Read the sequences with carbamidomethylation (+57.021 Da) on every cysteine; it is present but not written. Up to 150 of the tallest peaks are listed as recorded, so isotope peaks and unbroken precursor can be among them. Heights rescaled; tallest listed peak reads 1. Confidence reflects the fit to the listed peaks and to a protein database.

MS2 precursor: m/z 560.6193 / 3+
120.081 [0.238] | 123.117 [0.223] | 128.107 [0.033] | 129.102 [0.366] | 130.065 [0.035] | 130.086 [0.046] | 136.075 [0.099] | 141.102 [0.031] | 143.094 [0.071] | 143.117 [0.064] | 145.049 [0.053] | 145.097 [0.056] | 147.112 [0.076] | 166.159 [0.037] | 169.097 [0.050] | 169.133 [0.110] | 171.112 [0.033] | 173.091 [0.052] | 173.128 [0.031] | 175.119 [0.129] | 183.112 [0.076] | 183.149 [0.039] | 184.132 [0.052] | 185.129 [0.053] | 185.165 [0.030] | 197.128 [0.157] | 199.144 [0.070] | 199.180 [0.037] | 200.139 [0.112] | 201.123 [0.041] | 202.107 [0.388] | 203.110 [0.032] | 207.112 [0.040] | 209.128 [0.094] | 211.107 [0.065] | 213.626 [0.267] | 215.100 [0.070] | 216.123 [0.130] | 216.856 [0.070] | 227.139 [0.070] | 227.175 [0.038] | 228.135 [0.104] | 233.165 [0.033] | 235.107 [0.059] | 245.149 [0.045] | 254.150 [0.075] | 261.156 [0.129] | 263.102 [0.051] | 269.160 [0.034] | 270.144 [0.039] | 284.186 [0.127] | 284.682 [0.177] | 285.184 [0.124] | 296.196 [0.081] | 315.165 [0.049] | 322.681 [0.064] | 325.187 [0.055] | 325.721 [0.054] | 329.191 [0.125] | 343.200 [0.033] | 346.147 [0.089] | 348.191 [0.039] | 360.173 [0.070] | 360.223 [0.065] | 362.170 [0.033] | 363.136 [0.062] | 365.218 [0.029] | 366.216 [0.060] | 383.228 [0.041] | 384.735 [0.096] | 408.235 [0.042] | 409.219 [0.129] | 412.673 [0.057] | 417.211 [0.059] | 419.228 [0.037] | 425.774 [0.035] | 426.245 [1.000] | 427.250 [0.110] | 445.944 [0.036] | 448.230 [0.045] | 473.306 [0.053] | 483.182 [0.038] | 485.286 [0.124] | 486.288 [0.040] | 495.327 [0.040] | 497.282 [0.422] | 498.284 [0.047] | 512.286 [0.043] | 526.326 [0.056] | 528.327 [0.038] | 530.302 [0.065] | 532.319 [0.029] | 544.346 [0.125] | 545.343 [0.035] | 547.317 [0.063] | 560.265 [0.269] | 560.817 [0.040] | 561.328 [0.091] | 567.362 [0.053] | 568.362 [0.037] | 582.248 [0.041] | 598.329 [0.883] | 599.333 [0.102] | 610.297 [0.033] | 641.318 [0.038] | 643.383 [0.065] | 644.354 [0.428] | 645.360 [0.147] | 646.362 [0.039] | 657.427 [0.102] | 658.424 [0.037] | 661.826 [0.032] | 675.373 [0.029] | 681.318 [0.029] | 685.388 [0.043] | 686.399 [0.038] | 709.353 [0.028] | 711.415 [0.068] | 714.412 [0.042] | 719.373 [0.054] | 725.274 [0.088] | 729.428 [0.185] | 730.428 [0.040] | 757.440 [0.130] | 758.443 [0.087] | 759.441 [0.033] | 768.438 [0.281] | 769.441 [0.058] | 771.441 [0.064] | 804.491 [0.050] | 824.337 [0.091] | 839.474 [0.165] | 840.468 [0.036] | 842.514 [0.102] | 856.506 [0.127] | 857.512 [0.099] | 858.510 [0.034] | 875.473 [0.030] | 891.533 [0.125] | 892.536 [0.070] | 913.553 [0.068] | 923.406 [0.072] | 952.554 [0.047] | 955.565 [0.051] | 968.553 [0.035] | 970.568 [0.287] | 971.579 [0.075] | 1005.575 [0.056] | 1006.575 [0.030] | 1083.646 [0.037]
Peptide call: [Acetyl]-AEDTEHVVIPVCLR
Probability: 35%
Measured neutral mass: 1678.836 Da
Marked peaks: y1 at 175.119 | a2 at 215.100 | y5++ at 322.681 | b6++ at 363.136 | b7++ at 412.673 | y3 at 448.230 | y5 at 644.354 | y5 iso1 at 645.360 | y5 iso2 at 646.362 | y12++ at 719.373 | b6 at 725.274 | y6 at 757.440 | y6 iso1 at 758.443 | y6 iso2 at 759.441 | b7 at 824.337 | y7-NH3 at 839.474 | y7 at 856.506 | y7 iso1 at 857.512 | y7 iso2 at 858.510 | b8 at 923.406 | y8 at 955.565

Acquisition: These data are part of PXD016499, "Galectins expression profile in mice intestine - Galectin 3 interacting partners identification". The analysed material came from Mus musculus. Sample conditions: strain: C57BL/6; material: jejunum enterocytes. Digestion: trypsin. Precursors were fragmented using HCD.